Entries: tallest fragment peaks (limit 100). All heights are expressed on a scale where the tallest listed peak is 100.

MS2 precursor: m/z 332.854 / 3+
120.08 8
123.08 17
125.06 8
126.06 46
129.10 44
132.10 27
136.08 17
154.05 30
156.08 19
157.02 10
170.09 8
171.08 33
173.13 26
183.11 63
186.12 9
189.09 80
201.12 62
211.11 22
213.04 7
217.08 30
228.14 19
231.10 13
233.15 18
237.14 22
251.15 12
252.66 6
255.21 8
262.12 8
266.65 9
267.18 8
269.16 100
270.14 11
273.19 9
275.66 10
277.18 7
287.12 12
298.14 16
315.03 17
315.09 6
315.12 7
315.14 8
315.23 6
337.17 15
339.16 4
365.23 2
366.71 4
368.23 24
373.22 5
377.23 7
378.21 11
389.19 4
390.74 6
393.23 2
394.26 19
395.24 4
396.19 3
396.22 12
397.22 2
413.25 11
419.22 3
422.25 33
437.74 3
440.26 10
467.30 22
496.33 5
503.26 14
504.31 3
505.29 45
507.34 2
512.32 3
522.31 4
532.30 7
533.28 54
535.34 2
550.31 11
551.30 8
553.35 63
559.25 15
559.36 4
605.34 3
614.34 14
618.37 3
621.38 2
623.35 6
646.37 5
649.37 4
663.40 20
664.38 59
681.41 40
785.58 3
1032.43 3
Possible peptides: {"SEVQGKVHL": "99%"}
Formula: C43H73N13O14; Explained intensity: 34%; Bonds covered: 7 of 8; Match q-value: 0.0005
Fragment ions: y1 132.10 | a2 189.09 | b2 217.08 | y2-H2O 251.15 | y2 269.16 | y5²⁺ 277.18 | b3-H2O 298.14 | internal-KVH 365.23 | y3 368.23 | y7²⁺ 390.74 | internal-VQGK 413.25 | internal-GKVH 422.25 | y4 496.33 | y5 553.35 | y6-NH3 664.38 | y6 681.41

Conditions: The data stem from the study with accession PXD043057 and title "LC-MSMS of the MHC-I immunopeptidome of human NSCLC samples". Biological source: Homo sapiens. Conditions of this sample: material: lung tumor tissue; clinical group: non-small cell lung carcinoma; extract: MHC class I immunoprecipitation (W6/32), eluted peptides. Was there a digestion step? No, the peptides were measured without protease treatment. Data were collected on orbitrap.